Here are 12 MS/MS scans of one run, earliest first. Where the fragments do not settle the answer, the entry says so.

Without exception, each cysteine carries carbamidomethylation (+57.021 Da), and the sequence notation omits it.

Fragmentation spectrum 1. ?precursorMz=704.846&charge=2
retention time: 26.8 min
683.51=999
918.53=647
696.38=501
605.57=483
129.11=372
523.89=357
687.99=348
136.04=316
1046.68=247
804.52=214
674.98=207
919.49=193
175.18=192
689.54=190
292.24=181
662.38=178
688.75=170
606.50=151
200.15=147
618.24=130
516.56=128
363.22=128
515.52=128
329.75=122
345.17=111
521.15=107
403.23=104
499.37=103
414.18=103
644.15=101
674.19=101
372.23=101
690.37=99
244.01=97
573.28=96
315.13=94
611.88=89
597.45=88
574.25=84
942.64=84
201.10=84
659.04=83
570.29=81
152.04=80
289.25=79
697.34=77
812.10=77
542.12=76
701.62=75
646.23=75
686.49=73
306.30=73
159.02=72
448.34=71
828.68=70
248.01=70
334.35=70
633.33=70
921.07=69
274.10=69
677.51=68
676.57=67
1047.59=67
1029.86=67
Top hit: [Carbamyl]-GVYKNDASEQVR - 0.80
Annotation: y1 = 175.18 | y6 = 689.54 | y7 = 804.52 | y8 = 918.53 | y9 = 1046.68 | y9++ = 523.89 | y10++ = 605.57 | b2 = 200.15 | b3 = 363.22 | b3-H2O or y6++ = 345.17 | imm(Y) = 136.04 | y6 isotope = 690.37 | y8 isotope = 919.49 | y9 isotope = 1047.59

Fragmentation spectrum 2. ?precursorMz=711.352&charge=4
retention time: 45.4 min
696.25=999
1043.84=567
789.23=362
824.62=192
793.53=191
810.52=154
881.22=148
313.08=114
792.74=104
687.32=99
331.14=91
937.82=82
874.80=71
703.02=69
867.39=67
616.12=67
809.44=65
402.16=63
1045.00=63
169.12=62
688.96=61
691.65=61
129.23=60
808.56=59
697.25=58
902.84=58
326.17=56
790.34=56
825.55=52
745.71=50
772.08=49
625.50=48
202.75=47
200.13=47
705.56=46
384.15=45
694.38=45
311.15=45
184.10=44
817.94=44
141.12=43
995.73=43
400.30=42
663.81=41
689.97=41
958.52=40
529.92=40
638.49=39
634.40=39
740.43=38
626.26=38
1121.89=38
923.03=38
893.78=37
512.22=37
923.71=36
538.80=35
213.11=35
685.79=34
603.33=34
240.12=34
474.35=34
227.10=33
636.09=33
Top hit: [Carbamyl]-GTEAQAGVPDLLAPHSESTQSTHRPGR - 0.80
Annotation: y7 = 810.52 | y14++ = 789.23 | y15++ = 824.62 | y17++ = 937.82 | y19++ = 1043.84 | y19+++ = 696.25 | b3 = 331.14 | b4 = 402.16 | y7-NH3 = 793.53 | b2-H2O = 184.10 | b3-H2O = 313.08 | b4-H2O = 384.15 | b5-H2O = 512.22 | y16++ or y25+++ = 881.22

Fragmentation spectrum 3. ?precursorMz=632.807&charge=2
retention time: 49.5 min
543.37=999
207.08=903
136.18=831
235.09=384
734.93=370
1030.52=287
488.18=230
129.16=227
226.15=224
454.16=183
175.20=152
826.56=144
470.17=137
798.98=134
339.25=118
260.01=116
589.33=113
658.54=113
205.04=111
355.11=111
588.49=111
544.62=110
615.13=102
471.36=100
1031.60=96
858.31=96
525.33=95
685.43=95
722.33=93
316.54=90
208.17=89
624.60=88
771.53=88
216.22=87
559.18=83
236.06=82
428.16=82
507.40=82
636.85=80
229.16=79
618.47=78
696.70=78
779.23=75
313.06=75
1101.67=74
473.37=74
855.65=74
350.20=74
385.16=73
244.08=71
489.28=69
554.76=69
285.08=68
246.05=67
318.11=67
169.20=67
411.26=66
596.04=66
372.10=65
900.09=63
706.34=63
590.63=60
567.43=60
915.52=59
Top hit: YAN[Deamidated]GSLDPKIDA - 0.99
Theoretical neutral mass: 1263.5983 Da
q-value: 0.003
Protein match: Fructose-1,6-bisphosphate aldolase (fba, A0A1S1NYK5)
Annotation: y2 = 205.04 | y3 = 318.11 | y5 = 543.37 | y7 = 771.53 | y9 = 915.52 | y10 = 1030.52 | y11 = 1101.67 | b2 = 235.09 | b3 = 350.20 | b7 = 722.33 | b11++ = 588.49 | y4-H2O = 428.16 | y5-H2O = 525.33 | b6-H2O = 589.33 | a2 = 207.08 | y10 isotope = 1031.60

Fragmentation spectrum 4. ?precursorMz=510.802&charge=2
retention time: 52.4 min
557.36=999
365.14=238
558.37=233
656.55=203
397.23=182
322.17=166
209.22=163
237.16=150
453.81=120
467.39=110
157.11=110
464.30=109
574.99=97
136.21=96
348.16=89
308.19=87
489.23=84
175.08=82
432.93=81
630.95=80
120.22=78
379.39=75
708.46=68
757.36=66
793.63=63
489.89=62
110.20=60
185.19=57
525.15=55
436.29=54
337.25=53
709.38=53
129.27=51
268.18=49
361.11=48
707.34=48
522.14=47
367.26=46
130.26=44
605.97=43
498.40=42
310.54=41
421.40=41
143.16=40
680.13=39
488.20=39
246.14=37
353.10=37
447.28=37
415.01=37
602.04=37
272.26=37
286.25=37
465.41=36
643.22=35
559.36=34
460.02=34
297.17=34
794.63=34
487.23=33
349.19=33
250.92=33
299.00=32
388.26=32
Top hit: [Carbamyl]-LAHVPLTAR - 0.85
Theoretical neutral mass: 1019.5876 Da
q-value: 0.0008
Protein match: Phosphomethylpyrimidine synthase (thiC, A0AAX3WLL3)
Annotation: y1 = 175.08 | y2 = 246.14 | y5 = 557.36 | y6 = 656.55 | y7 = 793.63 | y7++ = 397.23 | y8++ = 432.93 | b1 = 157.11 | b3 = 365.14 | b4 = 464.30 | b7-H2O = 757.36 | a1 = 129.27 | a3 = 337.25 | imm(H) = 110.20 | b4 isotope = 465.41 | y5 isotope = 558.37 | y7 isotope = 794.63

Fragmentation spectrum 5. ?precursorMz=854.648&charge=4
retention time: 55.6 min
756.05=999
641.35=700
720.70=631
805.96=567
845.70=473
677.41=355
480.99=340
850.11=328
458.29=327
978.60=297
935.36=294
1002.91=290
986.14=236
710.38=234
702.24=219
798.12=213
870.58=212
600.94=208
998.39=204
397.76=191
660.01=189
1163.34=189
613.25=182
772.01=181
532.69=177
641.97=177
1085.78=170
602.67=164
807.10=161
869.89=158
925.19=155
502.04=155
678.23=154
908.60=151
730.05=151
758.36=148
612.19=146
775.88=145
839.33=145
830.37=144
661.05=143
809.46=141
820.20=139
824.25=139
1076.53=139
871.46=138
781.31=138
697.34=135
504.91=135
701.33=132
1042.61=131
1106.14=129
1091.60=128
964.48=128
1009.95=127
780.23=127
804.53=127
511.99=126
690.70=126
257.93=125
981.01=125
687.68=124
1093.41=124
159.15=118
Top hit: GRCEACNGWNTIQEEVASAGPQSGPAATRPSR at M+1 - 0.40; or GRCEACNGWNTIQEEVASAGPQ[Deamidated]SGPAATRPSR - 0.25
The 1 Da shift has two readings: isotope or deamidation.
Annotation (first sequence): y7 = 758.36 | y13++ = 641.35 | y15++ = 720.70 | y16++ = 756.05 | y18++ = 869.89 | y20++ = 998.39 | b9 = 1091.60 | b12++ = 710.38 | precursor-H2O++++ = 850.11 | imm(W) = 159.15

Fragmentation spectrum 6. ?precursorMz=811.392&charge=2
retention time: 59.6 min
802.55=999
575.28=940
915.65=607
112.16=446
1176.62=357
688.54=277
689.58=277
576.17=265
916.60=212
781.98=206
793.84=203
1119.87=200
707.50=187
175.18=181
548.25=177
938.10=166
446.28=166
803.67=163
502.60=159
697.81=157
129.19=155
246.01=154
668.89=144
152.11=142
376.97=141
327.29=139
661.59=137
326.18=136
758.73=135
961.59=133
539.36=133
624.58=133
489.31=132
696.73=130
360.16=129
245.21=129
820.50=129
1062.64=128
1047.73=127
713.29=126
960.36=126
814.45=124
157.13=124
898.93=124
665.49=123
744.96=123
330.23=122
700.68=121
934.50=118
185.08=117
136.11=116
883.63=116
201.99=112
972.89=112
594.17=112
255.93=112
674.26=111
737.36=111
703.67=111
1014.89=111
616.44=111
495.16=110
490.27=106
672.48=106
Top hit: LN[Deamidated]GCGGFINISQNAR - 0.98
Theoretical neutral mass: 1620.7678 Da
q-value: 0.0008
Annotation: y1 = 175.18 | y3 = 360.16 | y5 = 575.28 | y6 = 688.54 | y8 = 915.65 | y9 = 1062.64 | y10 = 1119.87 | y11 = 1176.62 | y12++ = 668.89 | b4 = 446.28 | b7 = 707.50 | b8 = 820.50 | b9 = 934.50 | b10 = 1047.73 | y1-H2O = 157.13 | y5 isotope = 576.17

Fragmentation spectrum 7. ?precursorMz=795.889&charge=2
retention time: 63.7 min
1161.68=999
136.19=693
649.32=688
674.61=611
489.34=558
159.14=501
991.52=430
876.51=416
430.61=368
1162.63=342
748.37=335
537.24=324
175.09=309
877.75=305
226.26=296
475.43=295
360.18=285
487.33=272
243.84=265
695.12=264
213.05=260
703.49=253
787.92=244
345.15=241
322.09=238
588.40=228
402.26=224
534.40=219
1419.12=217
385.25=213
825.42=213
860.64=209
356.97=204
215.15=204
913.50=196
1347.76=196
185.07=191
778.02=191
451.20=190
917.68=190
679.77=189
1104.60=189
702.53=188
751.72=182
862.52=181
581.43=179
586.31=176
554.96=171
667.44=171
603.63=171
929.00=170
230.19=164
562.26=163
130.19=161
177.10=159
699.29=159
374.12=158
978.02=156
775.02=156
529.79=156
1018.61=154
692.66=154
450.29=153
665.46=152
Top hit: ATAWGLN[Deamidated]QVCGSGLR - 0.90; or ATAWGLNQ[Deamidated]VCGSGLR - 0.05
Too few site-determining ions to place the modification firmly.
Theoretical neutral mass: 1589.7620 Da
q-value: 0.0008
Annotation (first sequence): y1 = 175.09 | y3 = 345.15 | y5 = 489.34 | y6 = 649.32 | y7 = 748.37 | y8 = 876.51 | y9 = 991.52 | y10 = 1104.60 | y11 = 1161.68 | y11++ = 581.43 | y12 = 1347.76 | y12++ = 674.61 | b5 = 487.33 | b3-H2O = 226.26 | b8-H2O = 825.42 | a4 = 402.26 | imm(W) = 159.14 | y11 isotope = 1162.63

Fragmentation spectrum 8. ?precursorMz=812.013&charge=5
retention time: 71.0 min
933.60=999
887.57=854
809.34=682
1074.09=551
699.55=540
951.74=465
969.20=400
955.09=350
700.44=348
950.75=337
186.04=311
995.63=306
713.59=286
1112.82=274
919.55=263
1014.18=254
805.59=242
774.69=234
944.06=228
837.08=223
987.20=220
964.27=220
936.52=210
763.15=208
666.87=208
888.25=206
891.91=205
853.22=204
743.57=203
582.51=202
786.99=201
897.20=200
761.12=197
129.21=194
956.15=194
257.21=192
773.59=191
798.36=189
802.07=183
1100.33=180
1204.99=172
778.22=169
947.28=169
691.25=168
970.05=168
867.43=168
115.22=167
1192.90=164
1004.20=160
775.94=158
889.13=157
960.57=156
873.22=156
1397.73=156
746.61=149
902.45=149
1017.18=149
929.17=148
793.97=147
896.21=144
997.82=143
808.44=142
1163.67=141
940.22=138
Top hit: [Carbamyl]-AAAAGPLKGVLGVTDRPNVSIDFNHDPHSSTFHLDQTK - 0.30
Annotation: y7 = 888.25 | y10 = 1163.67 | y10++ = 582.51 | y12 = 1397.73 | y12++ = 699.55 | b1 = 115.22 | b2 = 186.04 | b3 = 257.21 | b16++ = 761.12 | b17++ = 809.34 | b26+++ = 887.57 | b20-H2O++ = 950.75 | b3++ or y1-H2O = 129.21

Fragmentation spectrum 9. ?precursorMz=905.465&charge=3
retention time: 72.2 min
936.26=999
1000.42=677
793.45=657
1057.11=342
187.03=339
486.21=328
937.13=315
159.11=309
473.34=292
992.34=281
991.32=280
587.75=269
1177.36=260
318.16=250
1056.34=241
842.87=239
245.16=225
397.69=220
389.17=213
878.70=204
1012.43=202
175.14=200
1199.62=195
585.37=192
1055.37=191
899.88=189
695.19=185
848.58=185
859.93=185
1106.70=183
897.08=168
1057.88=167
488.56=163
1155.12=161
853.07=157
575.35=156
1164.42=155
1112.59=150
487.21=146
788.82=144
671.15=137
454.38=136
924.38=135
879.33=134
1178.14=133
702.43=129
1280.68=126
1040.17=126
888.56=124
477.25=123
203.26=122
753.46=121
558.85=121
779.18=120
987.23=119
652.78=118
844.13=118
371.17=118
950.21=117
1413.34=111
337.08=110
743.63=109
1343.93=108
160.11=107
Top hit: SVMADVLQN[Deamidated]AVNEANQQIVTDKGLR - 0.65; or SVMADVLQNAVNEAN[Deamidated]QQIVTDKGLR - 0.15; or SVMADVLQNAVNEANQQ[Deamidated]IVTDKGLR - 0.05; or SVMADVLQNAVNEANQ[Deamidated]QIVTDKGLR - 0.05
Too few site-determining ions to place the modification firmly.
Protein match: Trigger factor (tig, A9W5F4)
Annotation (first sequence): y1 = 175.14 | y4 = 473.34 | y14++ = 793.45 | y15++ = 842.87 | y16++ = 878.70 | y17++ = 936.26 | y18++ = 1000.42 | y22++ = 1199.62 | b2 = 187.03 | b3 = 318.16 | b4 = 389.17 | b4-H2O = 371.17 | b5-H2O = 486.21 | a2 = 159.11 | b21-H2O++ or b11-NH3 = 1112.59 | b5-H2O isotope = 487.21

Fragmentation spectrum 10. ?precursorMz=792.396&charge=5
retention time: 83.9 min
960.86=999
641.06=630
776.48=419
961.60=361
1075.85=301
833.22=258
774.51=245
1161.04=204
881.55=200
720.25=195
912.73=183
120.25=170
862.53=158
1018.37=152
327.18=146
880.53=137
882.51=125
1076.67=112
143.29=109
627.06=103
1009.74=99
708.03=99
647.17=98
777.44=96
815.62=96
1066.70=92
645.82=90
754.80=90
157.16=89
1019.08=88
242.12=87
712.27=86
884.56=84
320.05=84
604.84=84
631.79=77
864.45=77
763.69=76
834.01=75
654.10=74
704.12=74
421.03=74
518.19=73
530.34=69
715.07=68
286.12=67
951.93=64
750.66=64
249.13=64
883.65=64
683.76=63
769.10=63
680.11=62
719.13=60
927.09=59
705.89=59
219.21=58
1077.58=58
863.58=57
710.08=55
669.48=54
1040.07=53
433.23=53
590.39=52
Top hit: MYIHTSFPNNTFALGLDDPGTILWQ[Deamidated]DKPKQNPAAR - 0.30; or MYIHTSFPNNTFALGLDDPGTILWQDKPKQN[Deamidated]PAAR - 0.20; or MYIHTSFPNNTFALGLDDPGTILWQDKPKQ[Deamidated]NPAAR - 0.10; or MYIHTSFPNN[Deamidated]TFALGLDDPGTILWQDKPKQNPAAR - 0.10
Too few site-determining ions to place the modification firmly.
Annotation (first sequence): y8 = 881.55 | y9 = 1009.74 | y17++ = 960.86 | y17+++ = 641.06 | y21++ = 1161.04 | y21+++ = 774.51 | b7 = 880.53 | b11++ = 654.10 | y1-H2O = 157.16 | b7-H2O = 862.53 | y16++ or y25-H2O+++ = 912.73 | y19++ or y29+++ = 1075.85 | imm(F) = 120.25 | y8 isotope = 882.51

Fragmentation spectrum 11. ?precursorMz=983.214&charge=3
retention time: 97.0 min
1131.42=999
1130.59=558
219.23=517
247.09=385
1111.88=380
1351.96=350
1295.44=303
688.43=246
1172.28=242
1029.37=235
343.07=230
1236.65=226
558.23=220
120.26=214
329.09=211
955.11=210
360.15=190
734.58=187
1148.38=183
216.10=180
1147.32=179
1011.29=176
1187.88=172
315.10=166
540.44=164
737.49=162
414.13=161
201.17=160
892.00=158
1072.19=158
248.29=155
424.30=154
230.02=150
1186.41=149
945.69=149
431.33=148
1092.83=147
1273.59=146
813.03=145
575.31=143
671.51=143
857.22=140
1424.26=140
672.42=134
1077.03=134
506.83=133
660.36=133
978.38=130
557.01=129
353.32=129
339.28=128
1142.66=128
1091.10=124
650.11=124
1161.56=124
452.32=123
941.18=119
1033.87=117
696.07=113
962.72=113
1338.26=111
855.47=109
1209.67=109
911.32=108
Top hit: FVITNIPAALVQTVEN[Deamidated]GQVVTLHAAGVGK - 0.80
Annotation: y5 = 431.33 | y5++ = 216.10 | y13 = 1236.65 | y20++ = 1011.29 | y23++ = 1130.59 | b2 = 247.09 | b5 = 575.31 | b6 = 688.43 | b14++ = 734.58 | b5-NH3 = 558.23 | a2 = 219.23 | a6 = 660.36 | y4 or b3 = 360.15

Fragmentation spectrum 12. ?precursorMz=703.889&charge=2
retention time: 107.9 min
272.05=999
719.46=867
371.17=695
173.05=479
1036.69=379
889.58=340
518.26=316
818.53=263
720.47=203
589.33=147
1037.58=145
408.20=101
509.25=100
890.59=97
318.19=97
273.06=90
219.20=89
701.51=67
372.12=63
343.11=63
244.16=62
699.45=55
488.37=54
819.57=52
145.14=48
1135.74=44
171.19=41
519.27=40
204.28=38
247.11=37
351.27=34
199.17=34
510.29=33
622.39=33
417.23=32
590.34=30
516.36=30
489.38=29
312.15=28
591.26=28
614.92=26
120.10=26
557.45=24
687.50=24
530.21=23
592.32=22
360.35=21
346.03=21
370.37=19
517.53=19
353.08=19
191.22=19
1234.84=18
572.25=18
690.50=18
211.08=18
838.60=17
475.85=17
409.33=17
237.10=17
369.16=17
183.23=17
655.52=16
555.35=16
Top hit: [Carbamyl]-EVVFAVPLTGFGK - 0.90
Theoretical neutral mass: 1405.7606 Da
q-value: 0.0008
Protein match: Invasion-associated locus B family protein (BK022_24090, A0A1S1P127)
Annotation: y2 = 204.28 | y3 = 351.27 | y4 = 408.20 | y5 = 509.25 | y6 = 622.39 | y7 = 719.46 | y7++ = 360.35 | y8 = 818.53 | y9 = 889.58 | y10 = 1036.69 | y11 = 1135.74 | b1 = 173.05 | b2 = 272.05 | b3 = 371.17 | b4 = 518.26 | b5 = 589.33 | y7-H2O = 701.51 | a1 = 145.14 | a2 = 244.16 | a3 = 343.11 | imm(F) = 120.10 | b3 isotope = 372.12 | y4 isotope = 409.33 | y5 isotope = 510.29 | b4 isotope = 519.27 | b5 isotope = 590.34 | y7 isotope = 720.47 | y8 isotope = 819.57 | y9 isotope = 890.59 | y10 isotope = 1037.58

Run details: organism=Methylorubrum extorquens PA1. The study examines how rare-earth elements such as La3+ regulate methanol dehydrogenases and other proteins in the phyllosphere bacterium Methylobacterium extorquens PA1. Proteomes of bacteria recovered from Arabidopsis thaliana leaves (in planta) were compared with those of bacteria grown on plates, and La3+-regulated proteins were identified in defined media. Digestion protease: trypsin. Peptides were fragmented with HCD and the spectra were recorded on Orbitrap Fusion. Fragment m/z values are accurate only to about 0.5.